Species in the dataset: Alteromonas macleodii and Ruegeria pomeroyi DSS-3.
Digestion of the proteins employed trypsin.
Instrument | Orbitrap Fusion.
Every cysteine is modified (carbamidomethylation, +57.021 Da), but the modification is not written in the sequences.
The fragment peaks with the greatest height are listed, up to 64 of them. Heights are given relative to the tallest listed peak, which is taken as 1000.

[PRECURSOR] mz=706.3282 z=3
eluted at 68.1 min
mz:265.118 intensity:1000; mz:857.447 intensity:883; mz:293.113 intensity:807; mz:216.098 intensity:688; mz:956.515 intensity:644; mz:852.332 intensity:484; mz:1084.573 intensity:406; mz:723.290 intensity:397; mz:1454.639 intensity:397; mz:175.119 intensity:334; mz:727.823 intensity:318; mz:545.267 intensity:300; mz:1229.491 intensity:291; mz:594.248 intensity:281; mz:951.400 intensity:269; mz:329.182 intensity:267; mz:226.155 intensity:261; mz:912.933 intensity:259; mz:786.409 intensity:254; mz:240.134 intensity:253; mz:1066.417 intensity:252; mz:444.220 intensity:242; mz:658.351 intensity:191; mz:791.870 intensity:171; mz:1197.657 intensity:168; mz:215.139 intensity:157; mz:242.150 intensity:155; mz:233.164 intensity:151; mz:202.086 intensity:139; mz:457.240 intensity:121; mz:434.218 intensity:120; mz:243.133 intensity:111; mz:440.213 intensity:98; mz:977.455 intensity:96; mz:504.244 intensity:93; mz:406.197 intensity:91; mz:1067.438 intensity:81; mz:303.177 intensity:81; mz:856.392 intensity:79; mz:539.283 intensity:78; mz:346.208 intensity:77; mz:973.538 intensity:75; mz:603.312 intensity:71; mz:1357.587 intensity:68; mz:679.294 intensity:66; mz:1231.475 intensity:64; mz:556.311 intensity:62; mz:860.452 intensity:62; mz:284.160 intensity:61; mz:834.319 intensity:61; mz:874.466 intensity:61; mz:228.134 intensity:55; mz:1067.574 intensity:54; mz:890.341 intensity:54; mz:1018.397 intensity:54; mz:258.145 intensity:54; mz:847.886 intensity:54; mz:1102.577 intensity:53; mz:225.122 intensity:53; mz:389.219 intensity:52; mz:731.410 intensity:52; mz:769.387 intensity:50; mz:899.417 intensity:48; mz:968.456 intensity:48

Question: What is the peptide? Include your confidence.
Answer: YELEKPKYDVEECMQR (high)

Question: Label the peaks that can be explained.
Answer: 175.119 (y1+) | 215.139 (internal-EL-CO) | 225.122 (internal-EL-H2O) | 226.155 (internal-KP) | 240.134 (internal-EK-H2O) | 243.133 (internal-EL) | 258.145 (internal-EK) | 265.118 (a2+) | 293.113 (b2+) | 303.177 (y2+) | 389.219 (internal-PKY) | 406.197 (b3+) | 434.218 (y3+) | 504.244 (internal-PKYD) | 594.248 (y4+) | 603.312 (internal-PKYDV) | 679.294 (y10++) | 723.290 (y5+) | 727.823 (y11++) | 791.870 (y12++) | 834.319 (y6-H2O+) | 847.886 (y13-NH3++) | 852.332 (y6+) | 856.392 (y13++) | 912.933 (y14++) | 951.400 (y7+) | 968.456 (y15-H2O++) | 977.455 (y15++) | 1229.491 (y9+) | 1357.587 (y10+) | 1454.639 (y11+)
Probably co-isolated: TNLQVAQITGPDR (2+, m/z 706.88): 216.098 (b2+) | 329.182 (b3+) | 444.220 (y4+) | 457.240 (b4+) | 545.267 (y5+) | 556.311 (b5+) | 658.351 (y6+) | 786.409 (y7+) | 857.447 (y8+) | 956.515 (y9+) | 1084.573 (y10+) | 1197.657 (y11+)